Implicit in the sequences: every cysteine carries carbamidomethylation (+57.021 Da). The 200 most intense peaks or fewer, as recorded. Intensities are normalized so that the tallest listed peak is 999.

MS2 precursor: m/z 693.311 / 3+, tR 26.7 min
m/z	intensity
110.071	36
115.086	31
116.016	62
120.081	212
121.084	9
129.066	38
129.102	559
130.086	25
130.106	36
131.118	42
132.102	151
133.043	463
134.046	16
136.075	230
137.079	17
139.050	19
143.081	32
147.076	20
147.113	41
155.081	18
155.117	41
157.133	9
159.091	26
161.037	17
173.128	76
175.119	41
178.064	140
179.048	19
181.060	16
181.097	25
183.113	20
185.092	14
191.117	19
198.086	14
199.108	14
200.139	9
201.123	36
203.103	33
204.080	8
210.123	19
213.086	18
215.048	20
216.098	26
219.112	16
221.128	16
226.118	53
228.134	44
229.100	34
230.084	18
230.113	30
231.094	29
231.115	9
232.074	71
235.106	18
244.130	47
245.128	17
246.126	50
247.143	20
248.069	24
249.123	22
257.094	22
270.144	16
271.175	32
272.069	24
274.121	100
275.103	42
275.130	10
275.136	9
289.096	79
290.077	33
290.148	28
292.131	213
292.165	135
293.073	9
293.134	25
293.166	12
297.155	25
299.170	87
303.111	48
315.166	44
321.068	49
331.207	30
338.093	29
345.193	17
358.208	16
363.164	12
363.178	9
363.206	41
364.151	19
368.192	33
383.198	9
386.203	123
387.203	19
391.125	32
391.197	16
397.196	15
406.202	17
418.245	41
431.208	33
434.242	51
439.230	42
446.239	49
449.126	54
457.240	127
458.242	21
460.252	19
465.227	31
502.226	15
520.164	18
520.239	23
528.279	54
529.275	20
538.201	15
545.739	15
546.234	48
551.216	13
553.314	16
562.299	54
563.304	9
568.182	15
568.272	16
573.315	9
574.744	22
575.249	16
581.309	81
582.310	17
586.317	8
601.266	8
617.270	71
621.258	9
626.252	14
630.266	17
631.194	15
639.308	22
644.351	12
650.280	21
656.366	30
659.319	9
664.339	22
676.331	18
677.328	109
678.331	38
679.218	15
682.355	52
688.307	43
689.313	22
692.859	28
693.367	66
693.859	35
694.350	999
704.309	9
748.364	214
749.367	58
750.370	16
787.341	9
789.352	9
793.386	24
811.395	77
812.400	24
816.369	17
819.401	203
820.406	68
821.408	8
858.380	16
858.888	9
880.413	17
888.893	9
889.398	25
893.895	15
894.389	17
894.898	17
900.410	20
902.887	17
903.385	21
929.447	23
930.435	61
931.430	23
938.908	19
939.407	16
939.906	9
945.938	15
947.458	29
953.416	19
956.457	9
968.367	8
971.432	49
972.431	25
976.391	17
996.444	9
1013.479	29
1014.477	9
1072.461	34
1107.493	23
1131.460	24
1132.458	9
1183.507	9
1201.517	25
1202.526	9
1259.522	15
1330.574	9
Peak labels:
ion	m/z
y1+ +L	132.10
y2+ +C	292.13
y3+ +A	363.16
y5+ +KA	562.30
y6+ +D	677.33
y7+ +A	748.36
y8+ +A	819.40
y9+ +Q	947.46
y10+ +C	1107.49
b2+ +YK	292.17
b3+ +A	363.21
b4+ +A	434.24
b5+ +F	581.31
b6+ +T	682.36
b7+ +E	811.40
b7++	406.20
b8+ +C	971.43
b9+ +C	1131.46
b10+ +Q	1259.52
b10++	630.27
b15++	858.38
b16++ +A	893.90
y6-H2O+	659.32
y9-H2O+	929.45
y9-NH3+	930.44
y9-H2O++	465.23
y10-NH3++	545.74
b2-NH3+	275.14
b3-H2O+	345.19
b6-H2O+	664.34
b7-H2O+	793.39
b7-H2O++	397.20
b8-H2O+	953.42
b10-H2O++	621.26
a5+	553.31
KAA internal	271.18
AAF internal	290.15
AAC internal	303.11
ADK internal	315.17
AADK internal	386.20
TEC internal	391.13
AAFT internal	391.20
KAAF internal	418.25
KAAC internal	431.21
CCQ internal	449.13
CCQA internal	520.16
F immonium	120.08
C(cam) immonium	133.04
Y immonium	136.08
F immonium 13C	121.08
C(cam) immonium 13C	134.05
Y immonium 13C	137.08
y2+ 13C	293.13
b2+ 13C	293.17
y5+ 13C	563.30
b5+ 13C	582.31
y6+ 13C	678.33
y7+ 13C	749.37
y7+ 13C2	750.37
b7+ 13C	812.40
y8+ 13C	820.41
y8+ 13C2	821.41
b15++ 13C	858.89
b16++ 13C	894.39
b16++ 13C2	894.90
y9-NH3+ 13C	931.43
b8+ 13C	972.43
b9+ 13C	1132.46
Assignment: YKAAFTECCQAADKAACL
Confidence: 99%
Modifications: only the fixed ones | Calculated mass: 2076.9067 Da | Backbone bonds with an ion: 15 of 17 | Organism: Homo sapiens | Neutral mass: 2076.911 Da
Probably co-isolated: ICSCNEIEGDLHVDCEK, charge 3, m/z 693.29; its peaks: y1+ 147.11, b2+ 274.12, y4+ 551.22, y5+ 650.28, y6+ 787.34, y10+ 1201.52

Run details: The analysed material came from Homo sapiens. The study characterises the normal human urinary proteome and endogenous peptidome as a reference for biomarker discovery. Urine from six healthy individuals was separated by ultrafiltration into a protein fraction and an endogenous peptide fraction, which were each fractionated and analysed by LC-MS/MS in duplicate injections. The sample: material: urine; clinical group: healthy; extract: protein fraction (ultrafiltration retentate, digested); fraction: fraction 6; method: LC-MS/MS, Q Exactive. Spectra were acquired by HCD fragmentation.